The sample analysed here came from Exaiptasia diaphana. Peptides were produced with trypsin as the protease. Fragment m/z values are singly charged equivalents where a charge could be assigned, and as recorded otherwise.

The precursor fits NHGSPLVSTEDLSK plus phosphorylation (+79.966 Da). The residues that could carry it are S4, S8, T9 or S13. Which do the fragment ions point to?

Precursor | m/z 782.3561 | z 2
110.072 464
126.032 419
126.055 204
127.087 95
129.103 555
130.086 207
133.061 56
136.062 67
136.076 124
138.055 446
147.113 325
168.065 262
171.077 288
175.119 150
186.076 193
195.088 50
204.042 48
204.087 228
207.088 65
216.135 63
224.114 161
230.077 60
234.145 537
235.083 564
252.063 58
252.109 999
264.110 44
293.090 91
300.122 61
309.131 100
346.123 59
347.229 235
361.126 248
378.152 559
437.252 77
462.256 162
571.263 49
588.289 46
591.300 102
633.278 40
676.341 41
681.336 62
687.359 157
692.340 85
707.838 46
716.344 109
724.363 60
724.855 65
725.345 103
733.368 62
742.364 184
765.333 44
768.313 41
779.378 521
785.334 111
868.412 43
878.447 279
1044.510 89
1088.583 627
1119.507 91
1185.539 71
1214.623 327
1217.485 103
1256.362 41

y_7+ at 779.378, y_8+ at 878.447 and y_10+ at 1088.583: consistent with S4, not with S8. The evidence from y_7+ at 779.378, y_8+ at 878.447 and y_10+ at 1088.583 fits S4 and not T9. Looking at y_2+ at 234.145, y_7+ at 779.378 and y_10+ at 1088.583, the match is with S4, not with S13. Site = S4; peptide = NHGS(+79.97)PLVSTEDLSK.

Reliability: near certain, 99%
Identified fragments:
110.072	imm. H
129.103	y_1-H2O+
130.086	y_1-NH3+
147.113	y_1+
195.088	HG internal
216.135	y_2-H2O+
224.114	a_2+
234.145	y_2+
235.083	b_2-NH3+
252.109	b_2+
309.131	b_3+
346.123	TED internal
347.229	y_3+
378.152	b_4-H3PO4+
462.256	y_4+
588.289	b_6-H3PO4+
591.300	y_5+
676.341	y_13-H3PO4++
687.359	b_7-H3PO4+
692.340	y_6+
733.368	p-H3PO4++
768.313	b_7-NH3+
779.378	y_7+
785.334	b_7+
878.447	y_8+
1088.583	y_10+
1119.507	b_11-H3PO4+
1214.623	y_12-H3PO4+
1217.485	b_11+